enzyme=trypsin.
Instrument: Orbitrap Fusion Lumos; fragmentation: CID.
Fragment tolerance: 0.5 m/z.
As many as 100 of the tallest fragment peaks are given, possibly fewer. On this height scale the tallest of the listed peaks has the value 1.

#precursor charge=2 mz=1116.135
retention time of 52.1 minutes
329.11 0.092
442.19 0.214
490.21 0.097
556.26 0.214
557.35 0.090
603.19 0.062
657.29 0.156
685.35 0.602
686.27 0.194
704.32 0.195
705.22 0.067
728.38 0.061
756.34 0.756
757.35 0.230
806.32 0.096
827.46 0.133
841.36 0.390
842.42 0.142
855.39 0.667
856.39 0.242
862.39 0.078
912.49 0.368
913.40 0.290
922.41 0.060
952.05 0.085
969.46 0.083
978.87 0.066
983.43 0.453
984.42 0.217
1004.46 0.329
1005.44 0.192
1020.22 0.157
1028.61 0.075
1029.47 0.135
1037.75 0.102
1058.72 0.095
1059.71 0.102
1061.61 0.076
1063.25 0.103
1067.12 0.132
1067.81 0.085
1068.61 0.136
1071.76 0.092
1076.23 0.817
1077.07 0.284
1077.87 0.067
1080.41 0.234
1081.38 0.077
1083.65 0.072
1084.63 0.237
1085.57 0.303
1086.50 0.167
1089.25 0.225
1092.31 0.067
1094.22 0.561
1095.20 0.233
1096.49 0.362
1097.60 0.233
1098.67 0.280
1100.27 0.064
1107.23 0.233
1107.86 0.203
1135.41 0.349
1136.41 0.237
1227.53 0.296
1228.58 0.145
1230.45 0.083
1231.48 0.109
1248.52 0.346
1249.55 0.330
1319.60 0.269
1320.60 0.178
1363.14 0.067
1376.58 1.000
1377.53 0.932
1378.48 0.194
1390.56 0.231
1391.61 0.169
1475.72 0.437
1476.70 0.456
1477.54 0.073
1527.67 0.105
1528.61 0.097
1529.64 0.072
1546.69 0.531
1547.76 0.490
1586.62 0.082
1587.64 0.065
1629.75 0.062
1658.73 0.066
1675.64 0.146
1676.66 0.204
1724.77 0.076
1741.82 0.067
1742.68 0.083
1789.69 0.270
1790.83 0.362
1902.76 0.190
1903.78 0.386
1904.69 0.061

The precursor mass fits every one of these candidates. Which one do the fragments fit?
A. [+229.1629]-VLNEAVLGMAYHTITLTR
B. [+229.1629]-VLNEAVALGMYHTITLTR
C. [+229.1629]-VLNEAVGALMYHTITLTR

Candidate C.

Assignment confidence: fairly confident, 90%
Fragment ions: 329.11 is b1, 442.19 is b2, 490.21 is y4, 556.26 is b3, 557.35 is b3 13C, 603.19 is y5, 657.29 is a4, 685.35 is b4, 704.32 is y6, 705.22 is y6 13C, 728.38 is a5, 756.34 is b5, 757.35 is b5 13C, 827.46 is a6, 841.36 is y7, 842.42 is y7 13C, 855.39 is b6, 856.39 is b6 13C, 862.39 is b14-H2O^2, 912.49 is b7, 952.05 is y17^2, 983.43 is b8, 984.42 is b8 13C, 1004.46 is y8, 1005.44 is y8 13C, 1096.49 is b9, 1097.60 is b9 13C, 1107.23 is p-H2O^2, 1135.41 is y9, 1136.41 is y9 13C, 1227.53 is b10, 1228.58 is b10 13C, 1231.48 is y10-NH3, 1248.52 is y10, 1249.55 is y10 13C, 1319.60 is y11, 1320.60 is y11 13C, 1376.58 is y12, 1377.53 is y12 13C, 1390.56 is b11, 1391.61 is b11 13C, 1475.72 is y13, 1476.70 is y13 13C, 1527.67 is b12, 1528.61 is b12 13C, 1546.69 is y14, 1547.76 is y14 13C, 1658.73 is y15-NH3, 1675.64 is y15, 1724.77 is b14-NH3, 1741.82 is b14, 1742.68 is b14 13C, 1789.69 is y16, 1790.83 is y16 13C, 1902.76 is y17